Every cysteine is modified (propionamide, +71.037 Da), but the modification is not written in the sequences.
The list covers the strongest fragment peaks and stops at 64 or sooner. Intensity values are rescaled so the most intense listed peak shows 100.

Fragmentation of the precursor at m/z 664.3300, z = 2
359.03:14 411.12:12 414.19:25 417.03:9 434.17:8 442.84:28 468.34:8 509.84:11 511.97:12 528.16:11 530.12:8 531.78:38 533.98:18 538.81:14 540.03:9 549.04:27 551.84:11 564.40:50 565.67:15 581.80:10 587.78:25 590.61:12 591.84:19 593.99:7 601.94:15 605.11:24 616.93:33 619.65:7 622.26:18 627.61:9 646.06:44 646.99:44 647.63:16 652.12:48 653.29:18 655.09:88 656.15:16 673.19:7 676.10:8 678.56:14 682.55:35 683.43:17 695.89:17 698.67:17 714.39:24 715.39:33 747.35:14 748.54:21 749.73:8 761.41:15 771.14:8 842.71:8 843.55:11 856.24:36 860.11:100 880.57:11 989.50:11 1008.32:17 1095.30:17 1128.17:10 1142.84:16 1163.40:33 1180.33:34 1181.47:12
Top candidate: ANFDEVALGYTK 0.99
PTMs: none
Calculated mass: 1326.6456 Da
Share of listed intensity explained: 16%
Bonds covered: 5 of 11
Protein match: NADPH-dependent glutamate synthase (gltA, A0ABQ0E4Q5)
Protein positions: 27-38
Protein's organism: Desulfovibrio falkowii
Measured neutral mass: 1326.645 Da
Residues the ladder does not order: A1-D4, E5-V6, Y10-K12
Assignments: prec-H2O^2+ at 655.09 | y6 at 652.12 | y6 isotope at 653.29 | b7 at 747.35 | y3 at 411.12 | y8 at 880.57 | y4 at 468.34 | b6 at 676.10

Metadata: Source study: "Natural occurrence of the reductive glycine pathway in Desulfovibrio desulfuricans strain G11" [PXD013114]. This sample is of Desulfovibrio falkowii origin. Cell pellets sonicated; 10 µg protein on C18 Empore stage-tip, DTT reduction, alkylation, on-tip trypsin digestion; nanoLC (Magic C18AQ) with LTQ-Orbitrap XL, label-free. Experimental condition: strain: G11 (DSM 7057); material: cells; medium: heterotrophic (acetate/H2/CO2/sulphate); time: late exponential phase. Enzymatic digestion was performed using trypsin. How were the ions fragmented? By CID. The fragment scans are low resolution (about ±0.5 m/z).